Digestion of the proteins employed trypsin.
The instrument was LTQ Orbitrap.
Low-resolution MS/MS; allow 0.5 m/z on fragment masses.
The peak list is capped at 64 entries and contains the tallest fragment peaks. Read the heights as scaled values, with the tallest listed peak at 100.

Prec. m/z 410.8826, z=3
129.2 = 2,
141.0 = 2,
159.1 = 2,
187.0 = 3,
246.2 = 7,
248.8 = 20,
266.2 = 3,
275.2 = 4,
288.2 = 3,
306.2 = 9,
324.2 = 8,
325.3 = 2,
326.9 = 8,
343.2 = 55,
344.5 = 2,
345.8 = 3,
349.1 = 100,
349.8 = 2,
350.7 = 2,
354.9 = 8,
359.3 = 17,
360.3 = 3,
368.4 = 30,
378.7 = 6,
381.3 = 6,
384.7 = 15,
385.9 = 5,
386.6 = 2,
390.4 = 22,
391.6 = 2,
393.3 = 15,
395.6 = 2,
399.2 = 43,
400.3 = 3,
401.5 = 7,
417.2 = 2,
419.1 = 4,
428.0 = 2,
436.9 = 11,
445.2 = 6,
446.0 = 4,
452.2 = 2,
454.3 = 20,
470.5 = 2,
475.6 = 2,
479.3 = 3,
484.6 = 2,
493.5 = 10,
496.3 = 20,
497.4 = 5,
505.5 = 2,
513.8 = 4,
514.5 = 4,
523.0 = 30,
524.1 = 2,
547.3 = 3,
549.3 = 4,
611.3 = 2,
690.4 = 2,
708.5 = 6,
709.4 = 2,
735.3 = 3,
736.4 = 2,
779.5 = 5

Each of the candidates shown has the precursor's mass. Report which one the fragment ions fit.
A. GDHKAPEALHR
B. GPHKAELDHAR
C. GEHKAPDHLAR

C, peptide GEHKAPDHLAR. Matching b and y ions: 4 for A, 5 for B and 19 for C.

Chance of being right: 99%
Ions assigned: 187.0 (b2); 246.2 (y2); 248.8 (y4^2+); 306.2 (y5^2+ or b3-18); 324.2 (b3); 343.2 (y9-18^3+); 349.1 (y9^3+); 354.9 (y6^2+); 359.3 (y3); 360.3 (y3 M+1); 368.4 (b7^2+); 390.4 (y7^2+); 436.9 (b8^2+); 452.2 (b4); 454.3 (y8^2+); 479.3 (y4-17); 493.5 (b9^2+); 496.3 (y4); 497.4 (y4 M+1); 523.0 (y9^2+); 611.3 (y5); 708.5 (y6); 709.4 (y6 M+1); 735.3 (b7); 736.4 (b7 M+1); 779.5 (y7)